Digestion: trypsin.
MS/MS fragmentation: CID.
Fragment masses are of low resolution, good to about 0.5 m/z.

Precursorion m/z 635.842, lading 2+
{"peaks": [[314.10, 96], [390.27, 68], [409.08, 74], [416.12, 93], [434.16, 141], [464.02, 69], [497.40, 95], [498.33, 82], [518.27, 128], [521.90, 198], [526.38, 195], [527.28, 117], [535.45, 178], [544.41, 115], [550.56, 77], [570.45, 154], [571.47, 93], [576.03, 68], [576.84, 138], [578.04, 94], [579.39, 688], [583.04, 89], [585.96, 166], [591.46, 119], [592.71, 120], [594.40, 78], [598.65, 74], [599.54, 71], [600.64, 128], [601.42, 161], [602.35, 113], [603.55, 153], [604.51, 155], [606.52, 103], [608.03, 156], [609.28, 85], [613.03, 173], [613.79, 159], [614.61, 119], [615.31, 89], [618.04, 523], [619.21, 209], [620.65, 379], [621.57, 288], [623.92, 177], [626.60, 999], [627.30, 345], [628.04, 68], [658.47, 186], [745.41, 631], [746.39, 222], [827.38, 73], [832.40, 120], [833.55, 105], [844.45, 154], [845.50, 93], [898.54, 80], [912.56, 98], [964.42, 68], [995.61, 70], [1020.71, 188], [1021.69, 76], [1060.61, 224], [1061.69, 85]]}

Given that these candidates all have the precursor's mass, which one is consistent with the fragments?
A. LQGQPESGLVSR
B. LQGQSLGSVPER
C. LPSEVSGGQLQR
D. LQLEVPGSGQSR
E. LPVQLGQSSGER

The answer is C. Number of matched b and y ions: 3 for A, 3 for B, 10 for C, 4 for D and 5 for E.

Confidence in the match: firm
Identified fragments:
| m/z | ion |
|---|---|
| 526.38 | b5 |
| 544.41 | y4 |
| 579.39 | y11 2+ |
| 601.42 | y5 |
| 626.60 | precursor-H2O 2+ |
| 658.47 | y6 |
| 745.41 | y7 |
| 746.39 | y7 isotope |
| 844.45 | y8 |
| 845.50 | y8 isotope |
| 1060.61 | y10 |
| 1061.69 | y10 isotope |